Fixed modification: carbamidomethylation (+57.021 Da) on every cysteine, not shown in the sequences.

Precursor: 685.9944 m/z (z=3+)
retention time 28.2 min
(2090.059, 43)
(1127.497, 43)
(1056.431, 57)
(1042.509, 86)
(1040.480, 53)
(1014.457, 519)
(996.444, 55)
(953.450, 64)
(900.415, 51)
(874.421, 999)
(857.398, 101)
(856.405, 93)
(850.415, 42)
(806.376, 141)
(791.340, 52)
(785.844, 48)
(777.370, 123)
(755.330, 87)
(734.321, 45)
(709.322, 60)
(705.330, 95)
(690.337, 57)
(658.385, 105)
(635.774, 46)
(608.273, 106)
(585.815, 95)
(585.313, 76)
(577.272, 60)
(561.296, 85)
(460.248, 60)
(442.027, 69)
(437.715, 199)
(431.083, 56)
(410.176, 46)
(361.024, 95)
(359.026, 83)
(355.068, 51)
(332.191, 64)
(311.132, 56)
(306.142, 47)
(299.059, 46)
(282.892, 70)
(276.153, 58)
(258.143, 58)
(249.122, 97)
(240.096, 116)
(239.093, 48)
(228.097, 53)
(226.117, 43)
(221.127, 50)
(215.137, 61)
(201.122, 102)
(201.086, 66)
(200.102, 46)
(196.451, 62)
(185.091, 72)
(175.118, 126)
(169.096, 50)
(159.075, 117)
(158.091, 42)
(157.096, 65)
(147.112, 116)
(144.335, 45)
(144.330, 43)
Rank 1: SAFTPTHSANPAPSETQGQK, 99%
Precursor mass error: -2.1 ppm | Taxon: Sparus aurata | Precursor neutral mass: 2054.961 Da | Order not fixed by the main ion series: S1-A2, T4-A9, P11-A12, G18-Q19
Fragment assignments:
y1	147.112
y3	332.191
y4	460.248
y5	561.296
y6	690.337
y7	777.370
y8	874.421
y8++	437.715
y10	1042.509
b2	159.075
b3	306.142
b9	900.415
b10	1014.457
y2-NH3	258.143
y8-H2O	856.405
y8-NH3	857.398
b10-H2O	996.444
internal PS-CO	157.096
internal PA	169.096
internal PS	185.091
internal FT-CO	221.127
internal FT	249.122
internal HSAN	410.176
internal PTHSAN	608.273

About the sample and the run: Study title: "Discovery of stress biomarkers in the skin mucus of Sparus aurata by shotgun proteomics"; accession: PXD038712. The specimen is from Sparus aurata. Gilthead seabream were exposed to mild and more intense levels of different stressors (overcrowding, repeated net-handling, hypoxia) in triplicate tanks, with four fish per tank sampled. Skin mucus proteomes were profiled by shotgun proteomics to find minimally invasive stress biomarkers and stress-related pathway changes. Recorded for this sample: material: skin mucus; treatment: repeated net-handling. The digestion used trypsin. These spectra were measured on Q Exactive.